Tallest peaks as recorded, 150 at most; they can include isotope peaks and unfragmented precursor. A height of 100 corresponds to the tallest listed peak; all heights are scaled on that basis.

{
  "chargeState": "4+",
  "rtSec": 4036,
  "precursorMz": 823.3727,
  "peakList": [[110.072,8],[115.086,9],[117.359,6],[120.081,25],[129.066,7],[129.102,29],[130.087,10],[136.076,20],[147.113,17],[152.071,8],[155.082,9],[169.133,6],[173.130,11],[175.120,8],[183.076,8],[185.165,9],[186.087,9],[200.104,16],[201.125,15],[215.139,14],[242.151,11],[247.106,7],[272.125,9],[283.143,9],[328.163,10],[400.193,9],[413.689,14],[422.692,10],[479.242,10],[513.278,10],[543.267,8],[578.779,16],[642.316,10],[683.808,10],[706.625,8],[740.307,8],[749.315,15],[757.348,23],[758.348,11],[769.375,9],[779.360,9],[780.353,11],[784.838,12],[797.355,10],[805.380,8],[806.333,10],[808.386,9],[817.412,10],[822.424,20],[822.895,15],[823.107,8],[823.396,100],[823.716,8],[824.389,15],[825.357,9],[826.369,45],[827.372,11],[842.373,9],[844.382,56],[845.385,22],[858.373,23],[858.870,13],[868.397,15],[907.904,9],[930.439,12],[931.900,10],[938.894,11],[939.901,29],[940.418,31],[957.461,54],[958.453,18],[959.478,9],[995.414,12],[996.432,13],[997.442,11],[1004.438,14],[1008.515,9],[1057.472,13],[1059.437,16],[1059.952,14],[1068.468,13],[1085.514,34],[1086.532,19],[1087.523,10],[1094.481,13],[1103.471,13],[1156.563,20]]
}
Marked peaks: 844.382 [b7]; 957.461 [b8]; 826.369 [b7-H2O]; 1085.514 [b9]; 940.418 [b8-NH3]; 939.901 [y15^2]; 129.102 [y1-H2O]; 120.081 [F immonium]; 757.348 [b6]; 858.373 [y14^2]; 845.385 [b7 isotope]; 136.076 [Y immonium]; 1156.563 [b10]; 147.113 [y1]; 1059.437 [y17-NH3^2]; 200.104 [int QA]; 578.779 [b10^2]; 749.315 [y12^2]; 201.125 [int SL]; 868.397 [y6]; 413.689 [b7-H2O^2]; 1103.471 [y18^2]; 858.870 [y14^2 isotope]; 1068.468 [y8]; 1094.481 [y18-H2O^2]; 784.838 [y13^2]; 995.414 [y16-NH3^2]; 758.348 [b6 isotope]; 827.372 [b7-H2O isotope]; 242.151 [int LQ]; 173.130 [int SL-CO]; 642.316 [b5]; 479.242 [b8^2]; 422.692 [b7^2]; 328.163 [int QAQ]; 130.087 [y1-NH3]; 513.278 [b4]; 907.904 [y15-CH4SO^2]; 400.193 [b3]; 779.360 [b13-H2O^2]; 186.087 [int AN]; 740.307 [b6-NH3]; 543.267 [b9^2]
First choice: RQDLEDSLQAQQYFADANEAESW(ox)M(ox)REK
Probability: 70%
Competing matches: none in contention

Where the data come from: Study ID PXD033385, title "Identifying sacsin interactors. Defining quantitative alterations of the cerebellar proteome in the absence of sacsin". Species in the dataset: Homo sapiens and Mus musculus. The sample: strain: C57BL/6; material: cerebellum; genotype: Sacs knockout; extract: whole tissue lysate (8 M urea); method: Orbitrap Exploris 480. The protease used was trypsin. Fragmentation mode: HCD.